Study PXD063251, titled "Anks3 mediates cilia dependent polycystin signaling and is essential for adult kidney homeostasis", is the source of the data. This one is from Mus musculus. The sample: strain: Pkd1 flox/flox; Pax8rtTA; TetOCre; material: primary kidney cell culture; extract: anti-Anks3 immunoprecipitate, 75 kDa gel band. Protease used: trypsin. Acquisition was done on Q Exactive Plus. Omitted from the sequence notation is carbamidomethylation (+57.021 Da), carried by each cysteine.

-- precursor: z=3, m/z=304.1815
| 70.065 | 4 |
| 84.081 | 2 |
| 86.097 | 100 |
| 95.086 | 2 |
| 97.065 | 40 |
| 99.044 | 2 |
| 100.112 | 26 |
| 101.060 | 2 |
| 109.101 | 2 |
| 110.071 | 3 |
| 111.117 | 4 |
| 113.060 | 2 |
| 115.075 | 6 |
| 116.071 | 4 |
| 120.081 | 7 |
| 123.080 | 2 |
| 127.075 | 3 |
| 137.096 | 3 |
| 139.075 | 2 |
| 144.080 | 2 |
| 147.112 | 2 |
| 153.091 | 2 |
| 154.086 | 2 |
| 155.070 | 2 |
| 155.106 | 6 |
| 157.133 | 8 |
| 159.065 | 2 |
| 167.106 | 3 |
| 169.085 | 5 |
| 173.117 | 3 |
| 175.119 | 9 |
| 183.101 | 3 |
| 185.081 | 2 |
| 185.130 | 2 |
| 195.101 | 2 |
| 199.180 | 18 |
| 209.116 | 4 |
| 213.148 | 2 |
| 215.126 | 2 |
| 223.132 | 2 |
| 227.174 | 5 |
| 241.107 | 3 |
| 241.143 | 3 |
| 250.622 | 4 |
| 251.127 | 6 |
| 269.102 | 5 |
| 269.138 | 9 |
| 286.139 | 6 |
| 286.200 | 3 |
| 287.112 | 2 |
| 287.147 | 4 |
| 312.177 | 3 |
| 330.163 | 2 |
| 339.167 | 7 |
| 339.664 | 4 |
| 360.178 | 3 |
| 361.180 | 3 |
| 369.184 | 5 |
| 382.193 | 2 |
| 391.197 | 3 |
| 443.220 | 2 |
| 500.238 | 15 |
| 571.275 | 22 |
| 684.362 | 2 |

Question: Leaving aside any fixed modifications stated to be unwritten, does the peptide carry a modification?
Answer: None.

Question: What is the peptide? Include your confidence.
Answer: LLLAGMHR
How sure: 0.99

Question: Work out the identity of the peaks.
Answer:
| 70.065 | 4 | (n/a)
| 84.081 | 2 | (n/a)
| 86.097 | 100 | (Imm-L/I)
| 95.086 | 2 | (n/a)
| 97.065 | 40 | (n/a)
| 99.044 | 2 | (n/a)
| 100.112 | 26 | (n/a)
| 101.060 | 2 | (n/a)
| 109.101 | 2 | (n/a)
| 110.071 | 3 | (Imm-H)
| 111.117 | 4 | (n/a)
| 113.060 | 2 | (n/a)
| 115.075 | 6 | (n/a)
| 116.071 | 4 | (n/a)
| 120.081 | 7 | (n/a)
| 123.080 | 2 | (n/a)
| 127.075 | 3 | (n/a)
| 137.096 | 3 | (n/a)
| 139.075 | 2 | (n/a)
| 144.080 | 2 | (n/a)
| 147.112 | 2 | (n/a)
| 153.091 | 2 | (n/a)
| 154.086 | 2 | (n/a)
| 155.070 | 2 | (n/a)
| 155.106 | 6 | (n/a)
| 157.133 | 8 | (n/a)
| 159.065 | 2 | (n/a)
| 167.106 | 3 | (n/a)
| 169.085 | 5 | (n/a)
| 173.117 | 3 | (n/a)
| 175.119 | 9 | (y1)
| 183.101 | 3 | (n/a)
| 185.081 | 2 | (n/a)
| 185.130 | 2 | (n/a)
| 195.101 | 2 | (n/a)
| 199.180 | 18 | (a2)
| 209.116 | 4 | (n/a)
| 213.148 | 2 | (n/a)
| 215.126 | 2 | (n/a)
| 223.132 | 2 | (n/a)
| 227.174 | 5 | (b2)
| 241.107 | 3 | (n/a)
| 241.143 | 3 | (n/a)
| 250.622 | 4 | (y4^2)
| 251.127 | 6 | (n/a)
| 269.102 | 5 | (n/a)
| 269.138 | 9 | (n/a)
| 286.139 | 6 | (y5^2)
| 286.200 | 3 | (n/a)
| 287.112 | 2 | (n/a)
| 287.147 | 4 | (n/a)
| 312.177 | 3 | (y2)
| 330.163 | 2 | (n/a)
| 339.167 | 7 | (n/a)
| 339.664 | 4 | (n/a)
| 360.178 | 3 | (n/a)
| 361.180 | 3 | (n/a)
| 369.184 | 5 | (n/a)
| 382.193 | 2 | (n/a)
| 391.197 | 3 | (n/a)
| 443.220 | 2 | (y3)
| 500.238 | 15 | (y4)
| 571.275 | 22 | (y5)
| 684.362 | 2 | (y6)

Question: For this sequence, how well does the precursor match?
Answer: The computed m/z is 304.1812; the error is therefore +0.9 ppm.

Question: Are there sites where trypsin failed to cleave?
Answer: No missed sites.

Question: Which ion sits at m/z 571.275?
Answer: m/z: 571.275 | Ion: y5 | Description: the last 5 residues (AGMHR), charge 1+

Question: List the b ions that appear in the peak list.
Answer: b2.